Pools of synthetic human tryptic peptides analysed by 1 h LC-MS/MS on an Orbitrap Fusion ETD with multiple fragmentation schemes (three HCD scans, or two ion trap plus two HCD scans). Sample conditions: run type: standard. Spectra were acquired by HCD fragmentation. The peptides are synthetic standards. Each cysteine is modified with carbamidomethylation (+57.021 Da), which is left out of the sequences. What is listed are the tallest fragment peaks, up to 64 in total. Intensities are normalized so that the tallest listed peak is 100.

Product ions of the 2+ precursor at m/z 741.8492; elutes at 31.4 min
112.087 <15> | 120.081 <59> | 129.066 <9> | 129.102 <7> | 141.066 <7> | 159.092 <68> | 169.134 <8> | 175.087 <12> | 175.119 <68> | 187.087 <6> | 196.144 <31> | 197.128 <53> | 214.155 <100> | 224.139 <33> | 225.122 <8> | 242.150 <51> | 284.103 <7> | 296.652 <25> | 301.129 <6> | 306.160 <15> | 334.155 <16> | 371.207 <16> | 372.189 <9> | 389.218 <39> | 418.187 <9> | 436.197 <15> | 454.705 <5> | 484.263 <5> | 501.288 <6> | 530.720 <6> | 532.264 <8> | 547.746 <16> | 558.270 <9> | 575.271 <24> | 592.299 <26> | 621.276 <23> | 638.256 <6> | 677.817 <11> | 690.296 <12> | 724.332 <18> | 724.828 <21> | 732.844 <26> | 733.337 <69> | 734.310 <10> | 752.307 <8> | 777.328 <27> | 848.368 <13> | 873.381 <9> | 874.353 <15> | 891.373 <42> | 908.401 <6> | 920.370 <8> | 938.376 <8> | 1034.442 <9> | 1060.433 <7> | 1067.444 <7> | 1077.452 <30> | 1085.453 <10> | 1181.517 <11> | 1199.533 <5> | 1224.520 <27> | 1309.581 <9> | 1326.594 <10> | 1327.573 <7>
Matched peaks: a2 = 214.155 | precursor-NH3^2 = 733.337 | imm(W) = 159.092 | y1 = 175.119 | imm(F) = 120.081 | b2 = 242.150 | y7-NH3 = 891.373 | b3 = 389.218 | b2-H2O = 224.139 | y8-NH3 = 1077.452 | y6-NH3 = 777.328 | y9-NH3 = 1224.520 | precursor-H2O^2 = 732.844 | y4 = 592.299 | y4-NH3 = 575.271 | y9^2 = 621.276 | y8^2 = 547.746 | b3-H2O = 371.207 | internal-FW = 334.155 | imm(R-NH3) = 112.087 | internal-FW-CO = 306.160 | y5-NH3 = 690.296 | y10^2 = 677.817 | b3-NH3 = 372.189 | internal-CTR = 418.187 | b7-H2O = 873.381 | b4-NH3 = 558.270 | b2-NH3 = 225.122 | y7 = 908.401 | internal-WN = 301.129 | y7^2 = 454.705
Candidate: QLFWNSDCTRR (near certain)
Mods: only the fixed ones | Formula: C63H95N21O19S | Backbone bonds with an ion: 6 of 10 | Order taken from the database: N5-D7, C8-R10